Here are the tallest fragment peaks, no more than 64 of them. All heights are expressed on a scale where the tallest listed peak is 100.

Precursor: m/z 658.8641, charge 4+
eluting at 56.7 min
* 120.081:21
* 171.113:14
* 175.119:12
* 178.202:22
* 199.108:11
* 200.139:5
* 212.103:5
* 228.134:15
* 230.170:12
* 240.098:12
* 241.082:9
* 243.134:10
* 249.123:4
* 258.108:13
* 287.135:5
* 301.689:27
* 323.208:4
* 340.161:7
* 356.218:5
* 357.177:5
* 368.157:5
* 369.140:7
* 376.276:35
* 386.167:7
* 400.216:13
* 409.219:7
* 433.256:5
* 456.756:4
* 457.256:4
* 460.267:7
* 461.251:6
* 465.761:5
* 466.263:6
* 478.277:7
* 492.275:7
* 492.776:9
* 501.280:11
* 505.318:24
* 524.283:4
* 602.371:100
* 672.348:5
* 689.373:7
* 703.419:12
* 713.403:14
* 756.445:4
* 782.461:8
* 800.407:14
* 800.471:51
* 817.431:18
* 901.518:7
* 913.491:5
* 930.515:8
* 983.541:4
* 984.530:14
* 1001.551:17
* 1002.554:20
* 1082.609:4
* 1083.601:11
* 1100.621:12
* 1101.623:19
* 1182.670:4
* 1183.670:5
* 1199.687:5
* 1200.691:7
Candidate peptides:
1. QVIHPNQIAVVQEQFTPTPEK[TMT6plex] - high, 99%
Modified residues: a TMT 6/10/11-plex tag on K21; Molecular formula: C116[13C]4H191N30[15N]O35; Monoisotopic mass: 2631.4223 Da; Error: +1.9 ppm; Matched intensity: 85%; Backbone bonds with an ion: 14 of 20; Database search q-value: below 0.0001; Organism: Mus musculus
Identified fragments:
ion	m/z
immonium F	120.081
int AV	171.113
int TP	199.108
a_2+	200.139
int PN	212.103
b_2+	228.134
intact tag	230.170
int QE-H2O	240.098
int FT	249.123
int QE	258.108
y_3++	301.689
b_3-H2O+	323.208
int PNQ	340.161
int VQE	357.177
int QEQ-H2O	368.157
y_1+	376.276
int QEQ	386.167
b_7-H2O++	400.216
b_7++	409.219
b_8-H2O++	456.756
b_8-H2O++ 13C	457.256
b_4-H2O+	460.267
b_4-NH3+	461.251
b_8++	465.761
b_8++ 13C	466.263
b_4+	478.277
b_9-H2O++	492.275
b_9-H2O++ 13C	492.776
b_9++	501.280
y_2+	505.318
int PNQIA	524.283
y_3+	602.371
b_6-NH3+	672.348
b_6+	689.373
y_4+	703.419
y_5-H2O+	782.461
b_7-NH3+	800.407
y_5+	800.471
b_7+	817.431
y_6+	901.518
b_8-NH3+	913.491
b_8+	930.515
b_9-H2O+	983.541
b_9-NH3+	984.530
b_9+	1001.551
b_9+ 13C	1002.554
b_10-H2O+	1082.609
b_10-NH3+	1083.601
b_10+	1100.621
b_11-NH3+	1182.670
b_11-NH3+ 13C	1183.670
b_11+	1199.687
b_11+ 13C	1200.691

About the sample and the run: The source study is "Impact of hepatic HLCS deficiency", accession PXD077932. This sample is of Mus musculus origin. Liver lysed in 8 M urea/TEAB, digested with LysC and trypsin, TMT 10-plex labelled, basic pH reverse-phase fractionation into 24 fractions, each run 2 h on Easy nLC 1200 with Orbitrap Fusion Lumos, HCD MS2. Recorded for this sample: run type: fraction series; material: liver; genotype: Hlcs floxed; time: 24 h fasted; tmt mix: eGFP-injected control and iCre-injected Hlcs liver knockout; fraction: 15. Peptides were generated by digestion with trypsin. MS/MS on Orbitrap Fusion Lumos, fragmentation by HCD.